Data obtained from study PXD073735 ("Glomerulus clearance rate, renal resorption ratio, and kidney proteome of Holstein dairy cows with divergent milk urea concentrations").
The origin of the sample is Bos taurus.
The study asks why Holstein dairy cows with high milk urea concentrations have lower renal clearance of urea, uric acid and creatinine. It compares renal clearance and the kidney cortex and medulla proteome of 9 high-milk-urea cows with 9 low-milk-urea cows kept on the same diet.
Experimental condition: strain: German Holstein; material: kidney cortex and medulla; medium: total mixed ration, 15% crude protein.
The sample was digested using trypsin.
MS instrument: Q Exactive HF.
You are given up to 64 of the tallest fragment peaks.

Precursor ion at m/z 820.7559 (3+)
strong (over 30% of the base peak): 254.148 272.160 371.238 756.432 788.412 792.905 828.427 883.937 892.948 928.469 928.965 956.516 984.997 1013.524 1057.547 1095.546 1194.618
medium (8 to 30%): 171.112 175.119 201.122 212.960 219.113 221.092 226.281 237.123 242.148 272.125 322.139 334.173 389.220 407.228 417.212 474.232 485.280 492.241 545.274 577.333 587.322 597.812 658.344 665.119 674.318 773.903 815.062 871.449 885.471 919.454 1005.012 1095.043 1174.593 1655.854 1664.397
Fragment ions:
175.119	y1+
371.238	y3+
485.280	y4+
756.432	y7+
885.471	y8+
956.516	y9+
1057.547	y10+
1194.618	y11+
597.812	y11++
792.905	y15++
1655.854	y16+
828.427	y16++
892.948	y17++
928.469	y18++
984.997	y19++
1013.524	y20++
1095.043	y21++
171.112	b2+
272.160	b3+
492.241	b5+
883.937	y17-H2O++
919.454	y18-H2O++
1005.012	y20-NH3++
254.148	b3-H2O+
417.212	b4-H2O+
474.232	b5-H2O+
587.322	b6-H2O+
658.344	b7-H2O+
221.092	internal-YG
242.148	internal-GLA
272.125	internal-AEA
322.139	internal-GTY
334.173	internal-YGL
928.965	y18++ 13C
1095.546	y21++ 13C
Leading candidate: LGTYGLAEAGGYLHTAEGTLNPVR
Confidence: confident, 99%
Chemical formula: C109H170N30O35 | Theoretical neutral mass: 2459.2445 Da | Mass error: +0.6 ppm | Share of listed intensity explained: 80% | Bond coverage: 16 of 23 | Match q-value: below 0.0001 | Protein match: Solute carrier family 25 member 35 (SLC25A35, Q58DS3) | Protein positions: 81-104 | Species: Bos taurus